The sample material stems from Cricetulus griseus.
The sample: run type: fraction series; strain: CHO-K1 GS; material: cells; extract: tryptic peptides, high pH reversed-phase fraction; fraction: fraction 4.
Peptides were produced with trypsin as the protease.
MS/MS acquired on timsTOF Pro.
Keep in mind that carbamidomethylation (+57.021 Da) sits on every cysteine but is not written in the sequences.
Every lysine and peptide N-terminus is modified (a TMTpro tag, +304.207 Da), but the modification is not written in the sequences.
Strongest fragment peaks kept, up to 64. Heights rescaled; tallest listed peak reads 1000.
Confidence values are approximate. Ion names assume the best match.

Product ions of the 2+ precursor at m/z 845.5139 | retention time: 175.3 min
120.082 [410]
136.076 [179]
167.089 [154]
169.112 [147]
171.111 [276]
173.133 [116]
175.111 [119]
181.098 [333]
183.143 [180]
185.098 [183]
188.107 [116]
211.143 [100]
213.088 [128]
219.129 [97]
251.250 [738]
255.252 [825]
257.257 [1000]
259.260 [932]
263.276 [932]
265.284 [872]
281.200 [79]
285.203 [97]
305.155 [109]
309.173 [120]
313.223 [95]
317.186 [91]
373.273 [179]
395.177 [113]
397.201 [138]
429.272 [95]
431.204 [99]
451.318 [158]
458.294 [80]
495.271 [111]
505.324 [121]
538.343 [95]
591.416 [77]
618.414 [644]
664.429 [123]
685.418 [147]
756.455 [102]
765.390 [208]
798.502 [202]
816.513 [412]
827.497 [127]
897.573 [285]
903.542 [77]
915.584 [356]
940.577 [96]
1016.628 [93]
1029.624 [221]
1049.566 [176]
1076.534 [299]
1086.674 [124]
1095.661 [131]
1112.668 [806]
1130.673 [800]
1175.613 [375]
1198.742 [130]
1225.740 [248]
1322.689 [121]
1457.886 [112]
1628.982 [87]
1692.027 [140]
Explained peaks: 505.324 = b2 +LS, 618.414 = b3 +L, 816.513 = b5 +PT, 915.584 = b6 +V, 1029.624 = b7 +N, 1130.673 = b8 +T, 1457.886 = b11 +LLT, 429.272 = y4-H2O, 798.502 = b5-H2O, 897.573 = b6-H2O, 1112.668 = b8-H2O, 1225.740 = b9-H2O
First choice: LSLPTVNTLLTTL, 0.99
Molecular formula: C71[13C]7H137N15[15N]2O23
Intensity explained: 26%
Precursor neutral mass: 1689.013 Da
Peptide ends: one end was not made by the enzyme
Order not shown by the fragments: L1-S2, P4-T5, L9-T11, T12-L13